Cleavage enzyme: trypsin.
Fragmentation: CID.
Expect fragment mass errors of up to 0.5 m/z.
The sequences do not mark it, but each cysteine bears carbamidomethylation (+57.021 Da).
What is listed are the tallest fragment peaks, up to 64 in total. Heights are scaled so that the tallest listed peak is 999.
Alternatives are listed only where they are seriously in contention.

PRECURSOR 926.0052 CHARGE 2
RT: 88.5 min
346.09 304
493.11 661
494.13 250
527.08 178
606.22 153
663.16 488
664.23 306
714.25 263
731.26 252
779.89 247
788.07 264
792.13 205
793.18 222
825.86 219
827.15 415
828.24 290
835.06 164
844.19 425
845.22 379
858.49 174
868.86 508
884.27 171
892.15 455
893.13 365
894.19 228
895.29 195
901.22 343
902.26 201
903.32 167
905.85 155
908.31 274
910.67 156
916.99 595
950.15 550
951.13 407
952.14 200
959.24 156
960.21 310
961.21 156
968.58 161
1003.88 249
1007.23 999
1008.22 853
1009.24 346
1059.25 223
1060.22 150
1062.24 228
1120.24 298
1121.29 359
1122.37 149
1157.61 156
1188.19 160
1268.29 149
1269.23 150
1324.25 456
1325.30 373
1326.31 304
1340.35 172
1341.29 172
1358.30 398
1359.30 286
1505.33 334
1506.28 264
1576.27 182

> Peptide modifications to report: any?
No.

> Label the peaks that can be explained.
346.09	y3
493.11	y4
606.22	y5
663.16	y6
792.13	y7
950.15	y9
1007.23	y10
1120.24	y11
1324.25	y13
527.08	b5
731.26	b7
844.19	b8
901.22	b9
1059.25	b11
1188.19	b12
1358.30	b14
1505.33	b15
714.25	b7-NH3
827.15	b8-NH3
884.27	b9-NH3
1340.35	b14-H2O
916.99	p-H2O 2+
494.13	y4 isotope
902.26	b9 isotope
951.13	y9 isotope
1060.22	b11 isotope
1325.30	y13 isotope
1341.29	b14-H2O isotope
1359.30	b14 isotope
1506.28	b15 isotope

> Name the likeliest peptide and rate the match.
SNVLLGFLGGTEGLFAQK, 99%

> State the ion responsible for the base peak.
m/z 1007.23 represents y10, namely the last 10 residues (GGTEGLFAQK), charge 1+.

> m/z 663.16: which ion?
The ion y6 gives the peak at m/z 663.16; it corresponds to the last 6 residues (GLFAQK), charge 1+.

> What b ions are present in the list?
b5, b7, b8, b9, b11, b12, b14 and b15.